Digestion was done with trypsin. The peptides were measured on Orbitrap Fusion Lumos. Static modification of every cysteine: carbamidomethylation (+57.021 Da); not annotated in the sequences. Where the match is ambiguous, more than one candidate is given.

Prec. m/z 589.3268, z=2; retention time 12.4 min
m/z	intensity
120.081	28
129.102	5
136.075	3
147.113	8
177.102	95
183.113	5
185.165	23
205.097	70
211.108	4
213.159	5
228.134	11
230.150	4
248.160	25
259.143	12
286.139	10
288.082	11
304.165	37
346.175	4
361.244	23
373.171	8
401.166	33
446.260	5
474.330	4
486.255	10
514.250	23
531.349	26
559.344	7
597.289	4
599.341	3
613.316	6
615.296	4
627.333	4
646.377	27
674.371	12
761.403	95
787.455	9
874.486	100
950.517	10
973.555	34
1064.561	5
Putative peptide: LNYLDIGEIK
Chance of being right: 90%
Modified residues: none | Elemental formula: C54H88N12O17 | Monoisotopic mass: 1176.6390 Da | Matched intensity: 10% | Cleavages seen: 7 of 9 | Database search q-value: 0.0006
Fragment ions: 147.11 (y1), 446.26 (y4), 559.34 (y5), 674.37 (y6), 787.46 (y7), 950.52 (y8), 1064.56 (y9), 228.13 (b2), 129.10 (y1-H2O), 211.11 (b2-NH3), 136.08 (immonium Y)